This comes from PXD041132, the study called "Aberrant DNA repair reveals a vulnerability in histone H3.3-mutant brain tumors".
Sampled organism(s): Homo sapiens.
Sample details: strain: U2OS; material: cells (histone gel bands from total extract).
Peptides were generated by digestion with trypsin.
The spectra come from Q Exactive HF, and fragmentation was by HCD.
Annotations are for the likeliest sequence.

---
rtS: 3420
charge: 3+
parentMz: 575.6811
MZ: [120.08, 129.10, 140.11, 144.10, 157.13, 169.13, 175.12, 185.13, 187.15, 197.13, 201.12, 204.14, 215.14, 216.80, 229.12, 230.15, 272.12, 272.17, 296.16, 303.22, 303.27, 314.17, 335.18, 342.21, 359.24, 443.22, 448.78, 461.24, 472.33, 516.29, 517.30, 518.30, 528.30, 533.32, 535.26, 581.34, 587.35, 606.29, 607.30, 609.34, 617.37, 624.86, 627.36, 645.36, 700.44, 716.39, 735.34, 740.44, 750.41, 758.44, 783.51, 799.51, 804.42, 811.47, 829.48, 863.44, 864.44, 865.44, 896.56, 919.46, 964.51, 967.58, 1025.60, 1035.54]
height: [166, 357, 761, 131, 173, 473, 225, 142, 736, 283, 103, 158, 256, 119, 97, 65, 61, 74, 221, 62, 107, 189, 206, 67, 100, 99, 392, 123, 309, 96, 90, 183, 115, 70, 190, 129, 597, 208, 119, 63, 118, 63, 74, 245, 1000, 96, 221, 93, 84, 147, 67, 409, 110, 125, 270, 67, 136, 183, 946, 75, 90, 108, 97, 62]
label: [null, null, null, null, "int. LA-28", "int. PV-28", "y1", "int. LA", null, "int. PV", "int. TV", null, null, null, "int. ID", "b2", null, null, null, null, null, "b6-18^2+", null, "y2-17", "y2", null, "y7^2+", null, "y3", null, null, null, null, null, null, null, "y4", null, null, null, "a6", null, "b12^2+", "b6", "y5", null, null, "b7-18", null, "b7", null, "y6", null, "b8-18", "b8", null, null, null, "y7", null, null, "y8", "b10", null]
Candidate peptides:
* TKQSTVLAPVIDLK(+56.03)R	90%
Mods: propionylation on K14 | Molecular formula: C77H137N21O23 | Theoretical neutral mass: 1724.0196 Da | Precursor mass error: +1.1 ppm | Matched intensity: 53% | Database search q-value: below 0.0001 | From protein: Splicing factor 45 (RBM17, Q96I25) | Location: 45-59 | Species: Homo sapiens | Neutral mass: 1724.021 Da